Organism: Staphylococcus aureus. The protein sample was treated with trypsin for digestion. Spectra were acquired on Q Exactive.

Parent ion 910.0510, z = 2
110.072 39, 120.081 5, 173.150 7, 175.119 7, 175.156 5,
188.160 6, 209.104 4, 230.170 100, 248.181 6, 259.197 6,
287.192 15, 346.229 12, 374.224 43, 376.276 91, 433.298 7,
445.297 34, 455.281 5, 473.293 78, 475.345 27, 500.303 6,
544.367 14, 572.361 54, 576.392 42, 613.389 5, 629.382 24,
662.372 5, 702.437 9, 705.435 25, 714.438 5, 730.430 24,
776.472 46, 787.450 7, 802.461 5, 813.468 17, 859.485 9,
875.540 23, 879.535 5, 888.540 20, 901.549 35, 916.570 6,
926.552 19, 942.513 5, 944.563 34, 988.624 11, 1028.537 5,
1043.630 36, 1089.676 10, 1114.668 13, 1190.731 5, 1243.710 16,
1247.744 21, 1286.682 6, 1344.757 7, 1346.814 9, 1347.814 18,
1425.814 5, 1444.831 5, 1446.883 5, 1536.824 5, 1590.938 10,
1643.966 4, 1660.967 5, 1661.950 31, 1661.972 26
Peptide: [+229.1629]-GSVVGTTLVAETVK[+229.1629]
Assignment confidence: very high
PTMs: a TMT 6/10/11-plex tag on the N-terminus and a TMT 6/10/11-plex tag on K14
Formula: C75[13C]8H145N17[15N]2O25
Calculated mass: 1818.0868 Da
Error: +0.4 ppm
Explained intensity: 74%
Bond coverage: 13 of 13
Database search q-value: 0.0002
From protein: Pyruvate kinase (pyk, Q99TG5)
Species: Staphylococcus aureus
Precursor neutral mass: 1818.087 Da
Order not shown by the fragments: none
Fragment ions: 230.170 [cleaved tag], 259.197 [a1], 287.192 [b1], 346.229 [a2], 374.224 [b2], 376.276 [y1], 445.297 [a3], 455.281 [b3-H2O], 473.293 [b3], 475.345 [y2], 544.367 [a4], 572.361 [b4], 576.392 [y3], 629.382 [b5], 702.437 [a6], 705.435 [y4], 714.438 [y12-H2O²⁺], 730.430 [b6], 776.472 [y5], 813.468 [b7-H2O], 875.540 [y6], 916.570 [a8], 926.552 [b8-H2O], 944.563 [b8], 988.624 [y7], 1043.630 [b9], 1089.676 [y8], 1114.668 [b10], 1190.731 [y9], 1243.710 [b11], 1247.744 [y10], 1344.757 [b12], 1346.814 [y11], 1425.814 [b13-H2O]